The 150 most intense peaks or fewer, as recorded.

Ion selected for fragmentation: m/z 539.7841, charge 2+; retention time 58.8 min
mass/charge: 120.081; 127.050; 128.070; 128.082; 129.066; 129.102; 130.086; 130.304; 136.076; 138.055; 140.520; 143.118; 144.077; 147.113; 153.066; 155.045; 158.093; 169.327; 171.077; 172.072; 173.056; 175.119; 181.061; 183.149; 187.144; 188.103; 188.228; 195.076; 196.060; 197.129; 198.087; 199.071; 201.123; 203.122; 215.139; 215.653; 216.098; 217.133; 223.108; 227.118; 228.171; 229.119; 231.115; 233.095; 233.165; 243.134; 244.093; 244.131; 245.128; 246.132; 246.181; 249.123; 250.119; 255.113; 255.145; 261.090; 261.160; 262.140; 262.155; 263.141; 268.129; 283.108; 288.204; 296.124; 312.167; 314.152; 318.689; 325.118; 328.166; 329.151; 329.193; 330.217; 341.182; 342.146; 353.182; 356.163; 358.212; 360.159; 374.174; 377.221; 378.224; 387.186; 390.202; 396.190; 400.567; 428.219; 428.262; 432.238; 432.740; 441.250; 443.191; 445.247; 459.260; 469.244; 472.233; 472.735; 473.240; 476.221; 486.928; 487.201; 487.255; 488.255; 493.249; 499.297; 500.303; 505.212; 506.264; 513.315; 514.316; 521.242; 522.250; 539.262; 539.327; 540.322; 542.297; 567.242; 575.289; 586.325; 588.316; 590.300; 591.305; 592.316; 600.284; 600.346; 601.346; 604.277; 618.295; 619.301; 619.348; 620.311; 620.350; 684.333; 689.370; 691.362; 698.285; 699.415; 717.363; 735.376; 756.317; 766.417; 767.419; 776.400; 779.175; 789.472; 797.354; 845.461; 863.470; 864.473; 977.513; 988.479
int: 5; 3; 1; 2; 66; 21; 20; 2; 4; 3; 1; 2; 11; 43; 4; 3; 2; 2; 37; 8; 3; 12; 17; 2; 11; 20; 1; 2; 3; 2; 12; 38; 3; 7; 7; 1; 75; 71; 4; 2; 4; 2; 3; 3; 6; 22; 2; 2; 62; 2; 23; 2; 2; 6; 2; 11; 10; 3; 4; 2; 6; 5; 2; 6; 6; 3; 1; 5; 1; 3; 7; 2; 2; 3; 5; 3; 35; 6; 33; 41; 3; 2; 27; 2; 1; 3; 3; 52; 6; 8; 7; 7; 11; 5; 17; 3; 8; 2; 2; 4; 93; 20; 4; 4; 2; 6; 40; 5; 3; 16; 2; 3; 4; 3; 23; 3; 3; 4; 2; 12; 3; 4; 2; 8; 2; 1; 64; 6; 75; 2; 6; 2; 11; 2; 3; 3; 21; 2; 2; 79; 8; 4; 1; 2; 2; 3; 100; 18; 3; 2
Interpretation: TNPFLEMVK 0.99
Mods: none | Chemical formula: C49H79N11O14S | Backbone bonds with an ion: 8 of 8 | Protein: Sister chromatid cohesion protein PDS5 homolog A (PDS5A, Q29RF7) | Protein positions: 604-612 | Taxon: Homo sapiens | Precursor neutral mass: 1077.554 Da | Order taken from the database: none
Fragment assignments:
120.08 → immonium F
129.10 → y1-H2O
130.09 → y1-NH3
147.11 → y1
188.10 → a2
198.09 → b2-H2O
199.07 → b2-NH3
203.12 → int(MV-CO)
215.14 → int(LE-CO)
216.10 → b2
217.13 → int(PF-CO)
228.17 → y2-H2O
231.12 → int(MV)
233.10 → int(EM-CO)
233.17 → int(FL-CO)
243.13 → int(LE)
245.13 → int(PF)
246.13 → int(PF) M+1
246.18 → y2
261.09 → int(EM)
261.16 → int(FL)
296.12 → b3-NH3
342.15 → int(EMV-H2O)
356.16 → int(LEM-H2O)
358.21 → int(PFL)
360.16 → int(EMV)
374.17 → int(LEM)
377.22 → y3
378.22 → y3 M+1
390.20 → int(FLE)
432.24 → y7²⁺
432.74 → y7²⁺ M+1
443.19 → b4-NH3
473.24 → int(LEMV)
487.26 → int(PFLE)
488.26 → y4-H2O
506.26 → y4
521.24 → int(FLEM)
522.25 → int(FLEM) M+1
618.30 → int(PFLEM)
619.30 → int(PFLEM) M+1
619.35 → y5
620.35 → y5 M+1
684.33 → b6-H2O
717.36 → int(PFLEMV)
766.42 → y6
767.42 → y6 M+1
845.46 → y7-H2O
863.47 → y7
864.47 → y7 M+1
977.51 → y8

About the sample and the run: The biological material was derived from Homo sapiens. Sample conditions: clinical group: histologically normal; time: adult; material: CD4+ T cells; extract: basic reversed-phase peptide fractionation; method: basic reversed-phase fractionation, LTQ Orbitrap Elite; fraction: 16. Fragmentation: HCD.